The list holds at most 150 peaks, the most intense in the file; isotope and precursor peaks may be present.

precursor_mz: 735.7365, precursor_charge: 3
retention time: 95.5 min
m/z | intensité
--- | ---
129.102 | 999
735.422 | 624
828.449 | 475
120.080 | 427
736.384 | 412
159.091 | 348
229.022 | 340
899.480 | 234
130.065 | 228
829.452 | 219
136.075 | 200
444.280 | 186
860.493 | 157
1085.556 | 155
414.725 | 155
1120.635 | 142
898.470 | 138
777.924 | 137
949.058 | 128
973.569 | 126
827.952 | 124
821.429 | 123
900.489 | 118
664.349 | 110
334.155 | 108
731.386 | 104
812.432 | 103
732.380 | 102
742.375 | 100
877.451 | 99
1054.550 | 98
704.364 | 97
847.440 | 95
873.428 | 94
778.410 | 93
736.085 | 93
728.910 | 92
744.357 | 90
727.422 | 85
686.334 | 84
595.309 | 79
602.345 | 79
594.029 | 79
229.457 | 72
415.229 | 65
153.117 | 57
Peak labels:
444.280,y4
602.345,y6 +SA
731.386,y7 +E
828.449,y8 +P
414.725,y8²⁺
899.480,y9 +A
1085.556,y10 +W
129.102,b2²⁺ +KK
973.569,b8
1120.635,b9 +F
664.349,y12-H2O²⁺
334.155,internal FW
595.309,internal PESAPL
120.080,imm F
159.091,imm W
415.229,y8²⁺ iso1
829.452,y8 iso1
900.489,y9 iso1
Interpretation: KKEDLVFIFWAPESAPLKS [very high, 99%]
Chemical formula: C106H161N23O28
Matched intensity: 50%
Bond coverage: 8 of 18
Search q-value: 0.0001
Residues the ladder does not order: E3-I8, S14-A15, P16-S19

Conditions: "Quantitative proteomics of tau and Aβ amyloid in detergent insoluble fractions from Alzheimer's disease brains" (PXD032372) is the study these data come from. The analysed material came from Homo sapiens. Sample conditions: material: frontal cortex; clinical group: Alzheimer's disease. Protein digestion was performed with Lys-N. MS2 spectra: HCD, acquired on Orbitrap Eclipse.